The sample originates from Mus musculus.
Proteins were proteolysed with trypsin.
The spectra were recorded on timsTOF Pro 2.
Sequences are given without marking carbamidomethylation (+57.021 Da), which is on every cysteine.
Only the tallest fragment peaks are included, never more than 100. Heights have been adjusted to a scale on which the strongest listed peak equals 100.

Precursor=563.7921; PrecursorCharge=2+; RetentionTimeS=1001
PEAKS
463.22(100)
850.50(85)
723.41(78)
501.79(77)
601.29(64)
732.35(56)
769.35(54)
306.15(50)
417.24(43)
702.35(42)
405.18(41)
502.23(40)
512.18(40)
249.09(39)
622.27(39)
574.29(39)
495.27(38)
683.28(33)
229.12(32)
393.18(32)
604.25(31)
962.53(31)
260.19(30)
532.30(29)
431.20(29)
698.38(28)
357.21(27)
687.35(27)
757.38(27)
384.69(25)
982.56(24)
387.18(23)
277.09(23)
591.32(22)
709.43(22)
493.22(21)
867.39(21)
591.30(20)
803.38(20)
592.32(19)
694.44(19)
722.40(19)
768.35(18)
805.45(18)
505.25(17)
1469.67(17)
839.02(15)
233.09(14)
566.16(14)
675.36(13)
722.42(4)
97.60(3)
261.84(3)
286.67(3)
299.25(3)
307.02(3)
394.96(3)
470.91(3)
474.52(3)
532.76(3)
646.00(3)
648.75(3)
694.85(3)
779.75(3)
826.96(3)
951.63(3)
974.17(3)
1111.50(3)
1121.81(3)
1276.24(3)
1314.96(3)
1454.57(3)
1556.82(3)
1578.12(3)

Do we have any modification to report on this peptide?
Yes; oxidation on M1.

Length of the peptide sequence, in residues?
Residues: 9.

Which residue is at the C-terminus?
That is lysine (K).

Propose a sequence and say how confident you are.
{"M[Oxidation]EKYDLAIK": 0.95}

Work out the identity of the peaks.
249.09: a(2) | 277.09: b(2) | 387.18: b(3)-H2O | 405.18: b(3) | 417.24: y(7)-NH3^2 | 463.22: int. YDLA | 683.28: b(5) | 722.40: y(6) | 732.35: b(6)-CH4SO | 850.50: y(7) | 867.39: b(7) | 962.53: y(8)-NH3

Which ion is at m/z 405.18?
That peak, m/z 405.18, is b(3): the first 3 residues (MEK), charge 1+.

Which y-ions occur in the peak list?
y6 and y7.

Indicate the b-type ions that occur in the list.
b2, b3, b5 and b7.

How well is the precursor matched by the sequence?
Theory gives m/z 563.7943; the error is then -3.9 ppm.